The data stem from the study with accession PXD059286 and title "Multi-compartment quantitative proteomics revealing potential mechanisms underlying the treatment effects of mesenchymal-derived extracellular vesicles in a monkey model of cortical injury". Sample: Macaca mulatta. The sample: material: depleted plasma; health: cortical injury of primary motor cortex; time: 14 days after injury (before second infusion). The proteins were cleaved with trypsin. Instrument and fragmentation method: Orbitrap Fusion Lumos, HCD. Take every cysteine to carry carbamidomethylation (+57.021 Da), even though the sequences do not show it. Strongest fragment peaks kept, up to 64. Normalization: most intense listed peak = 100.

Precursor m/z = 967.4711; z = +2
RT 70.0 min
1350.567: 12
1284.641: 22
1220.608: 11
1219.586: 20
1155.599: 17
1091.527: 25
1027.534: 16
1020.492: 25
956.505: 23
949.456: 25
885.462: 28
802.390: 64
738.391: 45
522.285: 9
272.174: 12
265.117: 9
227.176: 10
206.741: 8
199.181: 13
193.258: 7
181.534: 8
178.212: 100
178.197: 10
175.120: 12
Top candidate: LLETEEQAAFPM[Oxidation]GGATPR
Certainty: strong
Molecular formula: C83H132N22O29S | Precursor error: +1.3 ppm | Share of listed intensity explained: 63% | Bonds covered: 8 of 17 | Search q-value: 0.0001 | Neutral mass: 1932.928 Da | Order taken from the database: E3-E6, P11-T16
Assigned peaks: 175.12 = y1; 199.18 = a2; 227.18 = b2; 272.17 = y2; 738.39 = y8-CH4SO; 802.39 = y8; 885.46 = y9-CH4SO; 949.46 = y9; 1020.49 = y10; 1027.53 = y11-CH4SO; 1091.53 = y11; 1155.60 = y12-CH4SO; 1219.59 = y12; 1284.64 = y13-CH4SO